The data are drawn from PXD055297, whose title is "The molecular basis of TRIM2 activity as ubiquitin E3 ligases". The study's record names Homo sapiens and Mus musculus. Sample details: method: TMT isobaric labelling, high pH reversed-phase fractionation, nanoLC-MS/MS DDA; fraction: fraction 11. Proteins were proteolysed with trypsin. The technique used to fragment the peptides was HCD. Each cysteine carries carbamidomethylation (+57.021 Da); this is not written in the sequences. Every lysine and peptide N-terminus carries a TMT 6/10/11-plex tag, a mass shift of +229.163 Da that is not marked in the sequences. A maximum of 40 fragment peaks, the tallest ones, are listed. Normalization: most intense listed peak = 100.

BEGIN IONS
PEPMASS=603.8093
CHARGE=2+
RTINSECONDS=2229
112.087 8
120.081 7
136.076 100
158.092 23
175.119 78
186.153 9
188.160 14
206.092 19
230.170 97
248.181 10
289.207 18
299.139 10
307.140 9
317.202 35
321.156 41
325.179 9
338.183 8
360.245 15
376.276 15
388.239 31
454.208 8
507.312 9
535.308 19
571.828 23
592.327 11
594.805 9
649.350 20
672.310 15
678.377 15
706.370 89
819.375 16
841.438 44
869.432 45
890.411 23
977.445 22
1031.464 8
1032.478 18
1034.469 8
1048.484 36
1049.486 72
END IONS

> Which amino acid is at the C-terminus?
R = arginine.

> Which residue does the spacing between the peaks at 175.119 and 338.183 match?
The separation is 163.064, consistent with tyrosine (Y) at residue mass 163.063.

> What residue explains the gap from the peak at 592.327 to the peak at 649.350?
Taking the difference yields 57.023, in agreement with glycine (G), residue mass 57.021.

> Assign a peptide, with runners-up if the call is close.
SAFGGGYYR, 0.99

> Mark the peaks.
{"y1": 175.119, "y2": 338.183, "y6": 672.310, "y7": 819.375, "y8": 890.411, "b1": 317.202, "b2": 388.239, "b3": 535.308, "b4": 592.327, "b5": 649.350, "b6": 706.370, "b7": 869.432, "y1-NH3": 158.092, "y2-NH3": 321.156, "a1": 289.207, "a2": 360.245, "a3": 507.312, "a6": 678.377, "a7": 841.438, "parent-H2O++": 594.805, "imm R-NH3": 112.087, "imm F": 120.081, "imm Y": 136.076, "intact tag": 230.170}